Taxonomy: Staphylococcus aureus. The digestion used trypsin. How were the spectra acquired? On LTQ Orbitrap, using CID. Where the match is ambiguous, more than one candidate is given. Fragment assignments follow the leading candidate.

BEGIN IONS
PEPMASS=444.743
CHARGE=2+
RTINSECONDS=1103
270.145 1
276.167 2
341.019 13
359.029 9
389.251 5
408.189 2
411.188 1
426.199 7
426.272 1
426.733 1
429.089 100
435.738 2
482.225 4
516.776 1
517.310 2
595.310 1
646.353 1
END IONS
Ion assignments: 276.17: y2 +TR, 389.25: y3 +L, 517.31: y5 +GA, 646.35: y6 +E, 411.19: b4-H2O, 482.23: b5-H2O, 595.31: b6-H2O, 435.74: precursor-H2O^2
Proposed peptide: ELEGALTR
Est. probability: 90%
Molecular formula: C37H65N11O14
Monoisotopic mass: 887.4712 Da
Matched intensity: 12%
Measured neutral mass: 887.471 Da